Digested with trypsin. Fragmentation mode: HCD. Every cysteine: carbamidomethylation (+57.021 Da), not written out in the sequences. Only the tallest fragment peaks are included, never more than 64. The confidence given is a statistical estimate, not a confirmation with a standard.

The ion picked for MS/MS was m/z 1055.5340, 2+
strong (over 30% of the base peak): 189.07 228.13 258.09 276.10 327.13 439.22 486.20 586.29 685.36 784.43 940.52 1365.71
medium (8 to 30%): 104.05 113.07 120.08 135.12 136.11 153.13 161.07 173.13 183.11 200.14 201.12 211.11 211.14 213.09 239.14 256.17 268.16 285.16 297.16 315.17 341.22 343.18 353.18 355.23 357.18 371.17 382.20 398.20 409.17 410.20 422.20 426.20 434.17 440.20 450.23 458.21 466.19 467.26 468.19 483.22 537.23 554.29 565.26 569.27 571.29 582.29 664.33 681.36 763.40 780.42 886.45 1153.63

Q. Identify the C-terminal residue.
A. K (lysine).

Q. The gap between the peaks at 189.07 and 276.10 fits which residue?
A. The gap amounts to 87.03; the matching residue is serine (S) at residue mass 87.03.

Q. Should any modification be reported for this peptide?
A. Yes, modified as follows: a heavy SILAC label on K20.

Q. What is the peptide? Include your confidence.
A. GMSLNLEPDNVGVVVFGNDK[Label:13C(6)]
ID confidence: 99%

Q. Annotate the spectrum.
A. 153.13 is y1, 268.16 is y2, 382.20 is y3, 439.22 is y4, 586.29 is y5, 685.36 is y6, 784.43 is y7, 940.52 is y9, 1153.63 is y11, 1365.71 is y13, 189.07 is b2, 276.10 is b3, 135.12 is y1-H2O, 136.11 is y1-NH3, 422.20 is y4-NH3, 569.27 is y5-NH3, 258.09 is b3-H2O, 371.17 is b4-H2O, 486.20 is b5-NH3, 161.07 is a2, 173.13 is internal SL-CO, 183.11 is internal SL-H2O, 200.14 is internal LN-CO, 201.12 is internal SL, 213.09 is internal PD, 228.13 is internal LN, 256.17 is internal VGV, 297.16 is internal SLN-H2O, 315.17 is internal SLN, 327.13 is internal PDN, 341.22 is internal LNL, 355.23 is internal VGVV, 357.18 is internal NLE, 426.20 is internal PDNV, 434.17 is internal FGND, 483.22 is internal PDNVG, 582.29 is internal PDNVGV, 104.05 is immonium M, 120.08 is immonium F

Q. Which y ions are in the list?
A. y1, y2, y3, y4, y5, y6, y7, y9, y11 and y13.

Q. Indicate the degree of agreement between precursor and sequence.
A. +1.3 ppm, based on a calculated m/z of 1055.5327.

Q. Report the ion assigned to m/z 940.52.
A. Ion: y9. m/z: 940.52. Corresponds to the last 9 residues (GVVVFGNDK), charge 1+.

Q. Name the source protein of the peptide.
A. ATP synthase F(1) complex subunit alpha, mitochondrial (Atp5f1a, Q03265), residues 104 to 123.